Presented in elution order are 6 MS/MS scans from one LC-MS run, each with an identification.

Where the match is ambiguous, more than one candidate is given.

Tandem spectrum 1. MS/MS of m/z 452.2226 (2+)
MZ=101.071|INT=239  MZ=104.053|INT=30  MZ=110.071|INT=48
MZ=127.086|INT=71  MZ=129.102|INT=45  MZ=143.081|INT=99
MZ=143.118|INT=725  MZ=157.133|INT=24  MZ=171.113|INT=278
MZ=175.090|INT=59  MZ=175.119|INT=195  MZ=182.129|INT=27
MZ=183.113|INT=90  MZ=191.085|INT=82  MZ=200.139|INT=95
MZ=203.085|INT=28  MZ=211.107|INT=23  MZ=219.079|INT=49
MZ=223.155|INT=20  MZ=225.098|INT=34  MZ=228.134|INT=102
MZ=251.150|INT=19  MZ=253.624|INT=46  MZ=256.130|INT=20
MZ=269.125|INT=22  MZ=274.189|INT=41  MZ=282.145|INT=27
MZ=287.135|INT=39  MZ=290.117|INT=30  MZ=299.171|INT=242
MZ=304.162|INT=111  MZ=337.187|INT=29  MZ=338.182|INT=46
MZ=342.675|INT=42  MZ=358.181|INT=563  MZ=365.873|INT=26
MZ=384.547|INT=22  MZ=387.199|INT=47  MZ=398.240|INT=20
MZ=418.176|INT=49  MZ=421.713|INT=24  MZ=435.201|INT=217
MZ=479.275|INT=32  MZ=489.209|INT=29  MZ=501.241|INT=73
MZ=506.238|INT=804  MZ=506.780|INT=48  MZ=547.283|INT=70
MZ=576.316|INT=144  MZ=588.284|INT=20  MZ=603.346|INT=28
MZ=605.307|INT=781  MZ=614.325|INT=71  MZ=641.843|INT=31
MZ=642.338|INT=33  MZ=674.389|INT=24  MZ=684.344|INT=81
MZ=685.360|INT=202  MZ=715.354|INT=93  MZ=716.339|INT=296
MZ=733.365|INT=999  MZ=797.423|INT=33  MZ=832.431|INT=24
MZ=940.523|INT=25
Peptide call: SMALNPDR 0.90
Precursor error: +2.9 ppm
Backbone bonds with an ion: 5 of 7
Protein match: Non-specific serine/threonine protein kinase (Amuc_1769, B2UMN1)
Protein positions: 2-9
Measured neutral mass: 902.431 Da
Stretches of unproven order: S1-M2, P6-D7
Interpreted peaks: [(685.360, "y6"), (175.119, "y1"), (191.085, "a2"), (501.241, "y4"), (614.325, "y5"), (219.079, "b2"), (387.199, "y3"), (290.117, "b3"), (104.053, "immonium M")]
Probably mixed in: AVQVAMER (2+), giving b2 171.113, b3 299.171, y2 304.162, b4 398.240, y3 435.201, y4 506.238, y5 605.307, y6 733.365, y7 832.431

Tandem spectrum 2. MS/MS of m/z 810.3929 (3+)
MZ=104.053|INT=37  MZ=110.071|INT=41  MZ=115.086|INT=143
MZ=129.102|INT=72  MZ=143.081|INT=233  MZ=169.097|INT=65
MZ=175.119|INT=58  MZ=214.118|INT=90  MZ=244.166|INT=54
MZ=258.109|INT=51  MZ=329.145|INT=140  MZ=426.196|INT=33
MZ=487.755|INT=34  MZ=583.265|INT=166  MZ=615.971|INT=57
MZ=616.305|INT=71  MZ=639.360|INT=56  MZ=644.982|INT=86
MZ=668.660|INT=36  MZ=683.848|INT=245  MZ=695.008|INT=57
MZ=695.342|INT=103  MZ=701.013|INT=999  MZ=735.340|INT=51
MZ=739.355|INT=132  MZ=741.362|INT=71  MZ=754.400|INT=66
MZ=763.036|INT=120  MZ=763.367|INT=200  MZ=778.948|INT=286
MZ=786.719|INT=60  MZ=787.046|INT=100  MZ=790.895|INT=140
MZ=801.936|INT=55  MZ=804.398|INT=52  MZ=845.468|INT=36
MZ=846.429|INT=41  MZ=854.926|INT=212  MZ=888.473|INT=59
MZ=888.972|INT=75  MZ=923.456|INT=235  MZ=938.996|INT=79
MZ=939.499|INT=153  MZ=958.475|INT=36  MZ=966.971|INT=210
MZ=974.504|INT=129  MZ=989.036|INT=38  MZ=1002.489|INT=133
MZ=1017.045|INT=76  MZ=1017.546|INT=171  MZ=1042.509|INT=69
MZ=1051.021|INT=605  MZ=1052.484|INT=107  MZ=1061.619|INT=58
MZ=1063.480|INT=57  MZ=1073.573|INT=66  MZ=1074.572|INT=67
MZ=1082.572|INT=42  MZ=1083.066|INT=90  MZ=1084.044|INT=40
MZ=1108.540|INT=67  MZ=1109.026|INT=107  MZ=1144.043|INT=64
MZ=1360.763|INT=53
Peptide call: AAADPASHQVDIALTRNDGTCFR 0.99
Precursor error: +0.6 ppm
Backbone bonds with an ion: 12 of 22
Protein match: ROK family protein (Amuc_0590, B2UPF0)
Protein positions: 29-51
Measured neutral mass: 2428.157 Da
Stretches of unproven order: I12-D18, G19-F22
Interpreted peaks: [(1051.021, "y19++"), (683.848, "y12++"), (923.456, "y16++"), (143.081, "b2"), (854.926, "y15++"), (966.971, "y17++"), (763.367, "y21+++ 13C"), (583.265, "y5"), (115.086, "a2"), (790.895, "y14++"), (329.145, "b4"), (1002.489, "y18++"), (739.355, "y20+++"), (763.036, "y21+++"), (214.118, "b3"), (741.362, "y13++"), (1042.509, "y19-NH3++"), (169.097, "internal-PA"), (1144.043, "y21++"), (175.119, "y1"), (1063.480, "b11"), (258.109, "internal-AAD"), (110.071, "immonium H"), (426.196, "b5")]

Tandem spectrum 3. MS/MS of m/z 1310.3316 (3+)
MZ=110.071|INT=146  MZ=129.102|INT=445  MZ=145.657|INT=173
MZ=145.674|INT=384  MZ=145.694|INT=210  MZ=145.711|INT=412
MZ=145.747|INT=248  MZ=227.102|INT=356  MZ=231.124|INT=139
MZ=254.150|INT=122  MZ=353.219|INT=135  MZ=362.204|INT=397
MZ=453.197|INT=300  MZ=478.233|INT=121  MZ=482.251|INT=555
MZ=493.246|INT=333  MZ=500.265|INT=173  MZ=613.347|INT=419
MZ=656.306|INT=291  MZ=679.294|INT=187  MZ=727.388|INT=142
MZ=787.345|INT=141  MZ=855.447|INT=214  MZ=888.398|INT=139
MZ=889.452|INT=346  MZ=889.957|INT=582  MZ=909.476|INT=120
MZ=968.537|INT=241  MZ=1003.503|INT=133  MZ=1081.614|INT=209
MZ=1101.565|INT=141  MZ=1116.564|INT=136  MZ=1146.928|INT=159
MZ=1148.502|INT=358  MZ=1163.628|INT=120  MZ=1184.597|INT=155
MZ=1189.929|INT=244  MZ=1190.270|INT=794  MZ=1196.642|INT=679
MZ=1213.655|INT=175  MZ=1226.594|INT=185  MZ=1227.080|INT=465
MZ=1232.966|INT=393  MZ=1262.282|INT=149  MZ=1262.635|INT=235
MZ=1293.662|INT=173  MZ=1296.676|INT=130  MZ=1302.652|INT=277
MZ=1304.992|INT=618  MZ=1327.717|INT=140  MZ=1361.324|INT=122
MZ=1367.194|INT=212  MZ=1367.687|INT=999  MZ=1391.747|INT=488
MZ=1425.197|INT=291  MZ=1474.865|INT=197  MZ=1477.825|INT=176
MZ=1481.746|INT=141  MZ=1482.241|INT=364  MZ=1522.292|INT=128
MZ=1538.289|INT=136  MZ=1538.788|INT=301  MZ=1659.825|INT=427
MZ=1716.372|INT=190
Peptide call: SFKHLNQLLDLPAPGGTHRIEVTQQPYTMYMSQK 0.90
Precursor error: -0.9 ppm
Backbone bonds with an ion: 14 of 33
Protein match: Trypsin-like protein serine protease typically periplasmic contain C-terminal PDZ domain-like protein (Amuc_0670, B2UPX2)
Protein positions: 473-506
Measured neutral mass: 3927.973 Da
Stretches of unproven order: S1-H4, L11-A13, P14-Q25, P26-Y27, S32-K34
Interpreted peaks: [(1196.642, "b10"), (482.251, "b4-H2O"), (129.102, "y1-H2O"), (613.347, "b5"), (362.204, "y3"), (1148.502, "y9"), (493.246, "y4"), (656.306, "y5"), (968.537, "b8"), (855.447, "b7"), (1367.194, "y24++"), (1081.614, "b9"), (1226.594, "y21++"), (1477.825, "b13"), (500.265, "b4"), (110.071, "immonium H"), (727.388, "b6"), (787.345, "y6"), (888.398, "y7")]

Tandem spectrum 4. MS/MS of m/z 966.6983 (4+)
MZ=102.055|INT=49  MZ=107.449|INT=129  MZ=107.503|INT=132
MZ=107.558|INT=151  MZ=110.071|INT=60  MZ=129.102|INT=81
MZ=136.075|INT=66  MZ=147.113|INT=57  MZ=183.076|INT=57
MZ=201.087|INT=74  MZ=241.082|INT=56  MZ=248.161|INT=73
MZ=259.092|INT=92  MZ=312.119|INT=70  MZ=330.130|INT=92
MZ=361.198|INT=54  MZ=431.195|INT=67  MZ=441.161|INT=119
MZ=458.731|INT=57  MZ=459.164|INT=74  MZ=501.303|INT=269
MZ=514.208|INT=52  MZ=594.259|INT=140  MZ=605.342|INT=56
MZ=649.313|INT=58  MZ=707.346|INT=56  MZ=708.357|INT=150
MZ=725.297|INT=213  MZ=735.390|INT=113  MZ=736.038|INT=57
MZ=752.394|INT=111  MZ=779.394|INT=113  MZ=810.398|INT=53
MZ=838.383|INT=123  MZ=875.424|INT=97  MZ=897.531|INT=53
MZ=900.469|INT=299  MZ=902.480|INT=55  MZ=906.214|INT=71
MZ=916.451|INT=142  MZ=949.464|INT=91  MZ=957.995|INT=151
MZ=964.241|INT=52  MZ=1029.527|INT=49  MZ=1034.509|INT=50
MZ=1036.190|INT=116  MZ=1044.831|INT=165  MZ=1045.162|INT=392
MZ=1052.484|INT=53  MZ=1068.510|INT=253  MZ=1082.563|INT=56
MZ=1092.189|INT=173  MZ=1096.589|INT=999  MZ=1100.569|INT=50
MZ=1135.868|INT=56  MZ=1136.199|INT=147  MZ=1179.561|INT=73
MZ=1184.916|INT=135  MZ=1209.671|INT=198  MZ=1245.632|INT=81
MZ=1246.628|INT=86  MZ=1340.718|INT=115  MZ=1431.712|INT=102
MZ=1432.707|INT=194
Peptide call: EAEEMAAGNDASFLHICRSDIDTSEAAIHAPETYAK 0.90
Precursor error: +5.9 ppm
Backbone bonds with an ion: 13 of 35
Protein match: DUF1015 domain-containing protein (Amuc_0704, B2UQ06)
Protein positions: 32-67
Measured neutral mass: 3862.764 Da
Stretches of unproven order: E1-A2, G8-D10, A11-A26, P31-A35
Interpreted peaks: [(1045.162, "y29+++ 13C"), (1068.510, "y30+++"), (1092.189, "y31+++"), (1044.831, "y29+++"), (708.357, "y6"), (1136.199, "y32+++ 13C"), (916.451, "y8"), (441.161, "b4-H2O"), (779.394, "y7"), (330.130, "b3"), (949.464, "y26+++"), (129.102, "y1-H2O"), (201.087, "b2"), (312.119, "b3-H2O"), (136.075, "immonium Y"), (110.071, "immonium H"), (458.731, "y8++"), (147.113, "y1"), (183.076, "b2-H2O"), (1082.563, "y10-H2O"), (1135.868, "y32+++"), (1100.569, "y10"), (102.055, "a1"), (1029.527, "y9")]

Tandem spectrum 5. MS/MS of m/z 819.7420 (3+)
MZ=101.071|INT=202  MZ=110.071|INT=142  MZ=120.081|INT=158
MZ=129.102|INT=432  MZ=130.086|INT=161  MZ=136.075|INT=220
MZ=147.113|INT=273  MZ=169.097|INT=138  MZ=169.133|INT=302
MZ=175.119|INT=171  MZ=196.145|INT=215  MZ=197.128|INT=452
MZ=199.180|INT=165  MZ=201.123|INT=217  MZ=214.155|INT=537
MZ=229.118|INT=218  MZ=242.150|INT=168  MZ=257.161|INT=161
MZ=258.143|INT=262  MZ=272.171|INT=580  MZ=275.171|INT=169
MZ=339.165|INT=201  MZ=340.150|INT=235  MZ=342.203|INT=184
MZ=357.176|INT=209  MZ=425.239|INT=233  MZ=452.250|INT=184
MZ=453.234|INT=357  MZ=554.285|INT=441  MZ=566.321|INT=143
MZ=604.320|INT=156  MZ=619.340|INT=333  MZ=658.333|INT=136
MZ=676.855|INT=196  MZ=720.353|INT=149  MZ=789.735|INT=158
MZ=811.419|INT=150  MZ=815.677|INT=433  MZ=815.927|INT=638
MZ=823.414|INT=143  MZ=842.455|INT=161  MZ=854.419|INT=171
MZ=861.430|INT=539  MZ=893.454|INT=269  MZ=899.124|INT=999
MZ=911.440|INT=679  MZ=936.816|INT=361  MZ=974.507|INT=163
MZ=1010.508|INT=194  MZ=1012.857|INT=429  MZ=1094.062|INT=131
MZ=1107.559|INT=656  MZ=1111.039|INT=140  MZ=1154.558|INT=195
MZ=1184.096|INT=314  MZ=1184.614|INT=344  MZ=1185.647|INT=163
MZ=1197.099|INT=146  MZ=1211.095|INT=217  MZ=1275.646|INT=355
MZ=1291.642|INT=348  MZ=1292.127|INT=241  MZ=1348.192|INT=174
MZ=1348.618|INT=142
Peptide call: LSDLGYAIYDAPAPVGSYVQCVR 0.90
Precursor error: -0.2 ppm
Backbone bonds with an ion: 9 of 22
Protein match: Endoribonuclease L-PSP (Amuc_1705, B2UMG7)
Protein positions: 11-33
Measured neutral mass: 2456.204 Da
Stretches of unproven order: L1-S2, D3-A7, I8-A11, P12-A13, S17-Y18, V19-V22
Interpreted peaks: [(911.440, "y8"), (1107.559, "y10"), (554.285, "y10++"), (1275.646, "y12"), (136.075, "immonium Y"), (201.123, "b2"), (101.071, "immonium Q"), (1010.508, "y9"), (175.119, "y1"), (854.419, "y7"), (257.161, "y2-NH3"), (604.320, "y5"), (720.353, "b7")]

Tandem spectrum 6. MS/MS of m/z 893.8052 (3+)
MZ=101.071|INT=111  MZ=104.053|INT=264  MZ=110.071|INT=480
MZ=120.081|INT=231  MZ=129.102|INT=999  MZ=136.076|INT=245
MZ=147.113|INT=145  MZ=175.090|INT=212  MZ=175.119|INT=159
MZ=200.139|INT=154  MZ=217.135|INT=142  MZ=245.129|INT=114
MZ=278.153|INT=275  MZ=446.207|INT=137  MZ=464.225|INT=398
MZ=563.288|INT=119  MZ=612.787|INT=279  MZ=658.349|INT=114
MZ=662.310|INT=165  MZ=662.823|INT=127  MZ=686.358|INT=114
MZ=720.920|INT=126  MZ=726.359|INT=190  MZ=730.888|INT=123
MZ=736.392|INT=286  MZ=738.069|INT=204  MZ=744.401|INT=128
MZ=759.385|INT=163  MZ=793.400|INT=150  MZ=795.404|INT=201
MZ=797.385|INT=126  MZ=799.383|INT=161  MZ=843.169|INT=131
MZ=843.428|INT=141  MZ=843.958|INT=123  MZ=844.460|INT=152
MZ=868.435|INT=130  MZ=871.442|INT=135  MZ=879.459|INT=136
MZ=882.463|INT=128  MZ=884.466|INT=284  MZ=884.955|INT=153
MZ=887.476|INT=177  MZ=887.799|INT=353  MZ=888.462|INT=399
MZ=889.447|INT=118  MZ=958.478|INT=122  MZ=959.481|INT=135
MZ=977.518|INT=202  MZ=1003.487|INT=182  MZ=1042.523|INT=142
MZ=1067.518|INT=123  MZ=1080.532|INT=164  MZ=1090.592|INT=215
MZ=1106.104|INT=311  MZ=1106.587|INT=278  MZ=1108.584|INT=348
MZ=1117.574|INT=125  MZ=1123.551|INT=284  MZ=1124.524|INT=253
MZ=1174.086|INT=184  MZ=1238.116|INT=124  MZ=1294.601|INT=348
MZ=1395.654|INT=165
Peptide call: MLLDRFREAKAEEIALLTDMASR 0.90
Precursor error: +2.0 ppm
Backbone bonds with an ion: 8 of 22
Protein match: indole-3-glycerol-phosphate synthase (Amuc_1533, B2ULG7)
Protein positions: 1-23
Measured neutral mass: 2678.394 Da
Stretches of unproven order: M1-L2, L3-E12, L17-D19, M20-S22
Interpreted peaks: [(888.462, "y8-H2O"), (464.225, "y4"), (887.799, "parent-H2O+++"), (1108.584, "b19++"), (104.053, "immonium M"), (120.081, "immonium F"), (1090.592, "y10"), (977.518, "y9"), (795.404, "b13++"), (887.476, "b15++"), (759.385, "b6-NH3"), (175.119, "y1"), (793.400, "y7"), (217.135, "a2"), (843.428, "b14-NH3++"), (959.481, "y9-H2O"), (730.888, "b12++"), (889.447, "y8-NH3"), (245.129, "b2")]
Probably mixed in: MAKDVDNALHEVIQTWGHKTPEEAAAYVADMK (4+), giving y1 147.113, y2 278.153, b4 446.207, y5 563.288, y7 797.385, y12 1294.601, y13 1395.654

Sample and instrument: This one is from Akkermansia muciniphila ATCC BAA-835. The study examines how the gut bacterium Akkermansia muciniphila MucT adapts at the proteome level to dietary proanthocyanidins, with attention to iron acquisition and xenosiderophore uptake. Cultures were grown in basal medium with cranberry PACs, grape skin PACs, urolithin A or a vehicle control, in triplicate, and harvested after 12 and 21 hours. Conditions of this sample: strain: MucT (ATCC BAA-835); material: cells; medium: basal medium; treatment: vehicle control; time: 21 h. The protease here was trypsin. Precursors were fragmented using HCD; instrument: Orbitrap Exploris 480.